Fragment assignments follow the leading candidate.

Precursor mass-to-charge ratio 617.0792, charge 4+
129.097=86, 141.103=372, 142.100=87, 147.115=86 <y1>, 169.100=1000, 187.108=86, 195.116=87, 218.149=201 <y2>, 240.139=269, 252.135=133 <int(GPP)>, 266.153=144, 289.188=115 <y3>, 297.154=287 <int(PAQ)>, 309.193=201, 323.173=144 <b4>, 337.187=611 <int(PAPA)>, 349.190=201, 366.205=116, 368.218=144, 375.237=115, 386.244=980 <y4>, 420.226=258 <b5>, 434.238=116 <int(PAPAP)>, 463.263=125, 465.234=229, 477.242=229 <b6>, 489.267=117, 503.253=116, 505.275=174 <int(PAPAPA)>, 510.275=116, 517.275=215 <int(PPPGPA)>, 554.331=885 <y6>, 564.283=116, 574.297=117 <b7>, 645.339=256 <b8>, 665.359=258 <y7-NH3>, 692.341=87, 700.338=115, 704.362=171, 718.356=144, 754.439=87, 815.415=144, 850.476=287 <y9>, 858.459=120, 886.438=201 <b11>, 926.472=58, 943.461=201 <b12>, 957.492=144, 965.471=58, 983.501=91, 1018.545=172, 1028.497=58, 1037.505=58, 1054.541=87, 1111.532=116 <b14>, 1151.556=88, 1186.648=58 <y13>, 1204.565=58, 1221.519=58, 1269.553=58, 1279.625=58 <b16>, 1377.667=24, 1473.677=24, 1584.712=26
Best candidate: AGPPPGPAPGSGPAPAPAPAPAQPAPAAK
ID confidence: secure
PTMs: none; Theoretical neutral mass: 2464.2863 Da; Precursor mass error: +0.6 ppm; Share of listed intensity explained: 51%; Bond coverage: 15 of 28; Protein's organism: Bos taurus; Precursor neutral mass: 2464.288 Da; Residues the ladder does not order: A1-P4, P9-S11, P13-A14, P15-A16, P17-A20, P21-Q23, P24-A25

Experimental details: Material from Bos taurus was analysed. Proteins were subjected to digestion with trypsin. The spectra were recorded on TripleTOF 5600.